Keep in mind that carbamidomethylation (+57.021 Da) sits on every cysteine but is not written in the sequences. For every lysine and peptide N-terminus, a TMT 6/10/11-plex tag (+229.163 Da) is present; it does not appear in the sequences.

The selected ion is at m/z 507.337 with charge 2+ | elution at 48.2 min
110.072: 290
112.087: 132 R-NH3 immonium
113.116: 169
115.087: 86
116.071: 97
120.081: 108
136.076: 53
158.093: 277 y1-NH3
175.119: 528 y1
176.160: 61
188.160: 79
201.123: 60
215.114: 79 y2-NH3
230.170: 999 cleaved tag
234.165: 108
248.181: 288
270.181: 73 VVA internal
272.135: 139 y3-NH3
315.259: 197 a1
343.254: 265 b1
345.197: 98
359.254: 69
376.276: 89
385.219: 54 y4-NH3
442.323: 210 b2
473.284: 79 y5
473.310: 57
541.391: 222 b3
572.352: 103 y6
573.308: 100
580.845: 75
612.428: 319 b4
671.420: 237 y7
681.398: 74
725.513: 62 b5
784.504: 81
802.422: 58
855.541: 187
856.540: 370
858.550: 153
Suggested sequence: IVVALGGR (almost certain, 99%)
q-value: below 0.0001 | Measured neutral mass: 1012.659 Da

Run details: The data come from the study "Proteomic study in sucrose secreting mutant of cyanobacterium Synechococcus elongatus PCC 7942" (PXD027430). Sampled organism(s): Synechococcus elongatus PCC 7942 = FACHB-805. Protease: trypsin. Spectra from Q Exactive HF.